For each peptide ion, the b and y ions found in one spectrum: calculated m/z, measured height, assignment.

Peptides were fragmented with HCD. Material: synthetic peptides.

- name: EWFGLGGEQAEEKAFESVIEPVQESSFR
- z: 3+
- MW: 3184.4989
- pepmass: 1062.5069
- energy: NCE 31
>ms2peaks
peak 175.119 4 = y1
peak 316.129 17 = b2
peak 322.187 1 = y2
peak 463.198 3 = b3
peak 475.241 13 = y8^2+
peak 496.251 10 = y4
peak 520.219 6 = b4
peak 625.294 8 = y5
peak 633.303 6 = b5
peak 690.325 2 = b6
peak 747.346 1 = b7
peak 753.353 11 = y6
peak 766.854 1 = b14^2+
peak 840.389 1 = b15^2+
peak 852.421 6 = y7
peak 926.976 1 = y16^2+
peak 948.426 3 = b17^2+
peak 949.474 100 = y8
peak 991.497 1 = y17^2+
peak 1075.484 1 = b10
peak 1078.516 48 = y9
peak 1091.537 1 = y19^2+
peak 1155.566 3 = y20^2+
peak 1191.600 60 = y10
peak 1248.598 4 = y22^2+
peak 1277.109 17 = y23^2+
peak 1290.669 8 = y11
peak 1333.651 4 = y24^2+
peak 1362.162 9 = y25^2+
peak 1377.701 16 = y12
peak 1435.696 7 = y26^2+
peak 1506.743 10 = y13
peak 1532.702 2 = b14
peak 1653.812 5 = y14
peak 1724.849 6 = y15
$$$$

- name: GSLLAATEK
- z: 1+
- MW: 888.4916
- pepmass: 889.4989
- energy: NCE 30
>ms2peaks
peak 147.113 18 = y1
peak 258.145 61 = b3
peak 276.155 23 = y2
peak 371.229 38 = b4
peak 377.203 100 = y3
peak 442.266 42 = b5
peak 448.240 81 = y4
peak 519.277 83 = y5
peak 614.351 32 = b7
peak 632.361 23 = y6
$$$$

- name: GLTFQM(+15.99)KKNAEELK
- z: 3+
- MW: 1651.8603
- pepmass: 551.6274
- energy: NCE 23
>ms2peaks
peak 147.113 6 = y1
peak 171.113 19 = b2
peak 260.197 25 = y2
peak 272.160 9 = b3
peak 553.797 3 = y9^2+
peak 617.827 9 = y10^2+
peak 691.361 34 = y11^2+
peak 697.343 31 = b12^2+
peak 703.362 6 = y6
peak 741.885 100 = y12^2+
peak 753.885 6 = b13^2+
$$$$

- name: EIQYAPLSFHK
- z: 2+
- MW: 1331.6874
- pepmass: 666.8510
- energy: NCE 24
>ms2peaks
peak 147.113 6 = y1
peak 243.134 12 = b2
peak 284.172 7 = y2
peak 364.708 4 = y6^2+
peak 371.193 29 = b3
peak 400.227 1 = y7^2+
peak 431.240 3 = y3
peak 481.758 3 = y8^2+
peak 518.272 8 = y4
peak 534.256 11 = b4
peak 545.788 28 = y9^2+
peak 602.330 3 = y10^2+
peak 605.293 14 = b5
peak 631.356 2 = y5
peak 728.409 100 = y6
peak 799.446 48 = y7
peak 962.509 60 = y8
peak 1090.568 22 = y9
peak 1186.589 2 = b10
$$$$

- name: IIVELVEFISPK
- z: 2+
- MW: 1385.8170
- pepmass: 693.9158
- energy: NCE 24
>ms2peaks
peak 147.113 1 = y1
peak 227.175 61 = b2
peak 244.166 13 = y2
peak 326.244 15 = b3
peak 331.198 45 = y3
peak 444.282 4 = y4
peak 455.286 22 = b4
peak 466.776 2 = y8^2+
peak 568.370 14 = b5
peak 580.832 18 = y10^2+
peak 591.350 11 = y5
peak 637.374 2 = y11^2+
peak 667.439 7 = b6
peak 720.393 26 = y6
peak 796.482 5 = b7
peak 819.461 42 = y7
peak 932.545 34 = y8
peak 943.550 13 = b8
peak 1056.634 11 = b9
peak 1061.588 46 = y9
peak 1143.666 4 = b10
peak 1160.656 100 = y10
peak 1273.740 5 = y11
$$$$

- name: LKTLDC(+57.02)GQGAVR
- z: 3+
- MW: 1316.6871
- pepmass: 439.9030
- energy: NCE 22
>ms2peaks
peak 175.119 6 = y1
peak 201.627 3 = y4^2+
peak 242.186 13 = b2
peak 265.656 4 = y5^2+
peak 274.187 10 = y2
peak 286.176 2 = b5^2+
peak 294.167 2 = y6^2+
peak 343.234 3 = b3
peak 345.224 9 = y3
peak 366.191 6 = b6^2+
peak 374.182 9 = y7^2+
peak 394.702 5 = b7^2+
peak 402.246 100 = y4
peak 431.695 13 = y8^2+
peak 456.318 8 = b4
peak 458.731 11 = b8^2+
peak 487.242 2 = b9^2+
peak 488.237 2 = y9^2+
peak 530.305 14 = y5
peak 538.761 12 = y10^2+
peak 571.345 11 = b5
peak 587.326 20 = y6
peak 602.809 16 = y11^2+
peak 731.376 4 = b6
peak 747.357 3 = y7
peak 788.397 7 = b7
peak 862.384 6 = y8
peak 916.456 2 = b8
$$$$

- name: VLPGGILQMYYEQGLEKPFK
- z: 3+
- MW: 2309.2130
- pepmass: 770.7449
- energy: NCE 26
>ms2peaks
peak 213.160 14 = b2
peak 391.234 10 = y3
peak 473.771 4 = y8^2+
peak 519.329 4 = y4
peak 619.824 4 = y10^2+
peak 648.372 6 = y5
peak 701.356 4 = y11^2+
peak 766.876 6 = y12^2+
peak 818.477 10 = y7
peak 830.906 8 = y13^2+
peak 887.448 16 = y14^2+
peak 943.990 4 = y15^2+
peak 946.536 4 = y8
peak 972.500 12 = y16^2+
peak 1001.011 27 = y17^2+
peak 1049.537 100 = y18^2+
peak 1075.578 6 = y9
peak 1238.642 4 = y10
peak 1401.705 4 = y11
$$$$

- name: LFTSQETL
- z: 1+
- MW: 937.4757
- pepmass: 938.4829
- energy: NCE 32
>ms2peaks
peak 132.102 13 = y1
peak 261.160 100 = b2
peak 362.207 58 = b3
peak 449.239 8 = b4
peak 490.251 16 = y4
peak 577.298 24 = b5
peak 678.330 9 = y6
peak 706.341 25 = b6
peak 807.388 12 = b7
peak 825.399 3 = y7
$$$$

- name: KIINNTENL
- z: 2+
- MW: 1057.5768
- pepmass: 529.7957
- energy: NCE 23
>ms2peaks
peak 132.102 44 = y1
peak 242.186 14 = b2
peak 246.145 94 = y2
peak 342.706 10 = b6^2+
peak 355.270 58 = b3
peak 375.187 6 = y3
peak 407.227 10 = b7^2+
peak 464.248 22 = b8^2+
peak 469.313 10 = b4
peak 476.235 7 = y4
peak 583.356 10 = b5
peak 590.278 4 = y5
peak 684.404 25 = b6
peak 704.321 13 = y6
peak 813.446 100 = b7
peak 817.405 5 = y7
peak 927.489 64 = b8
$$$$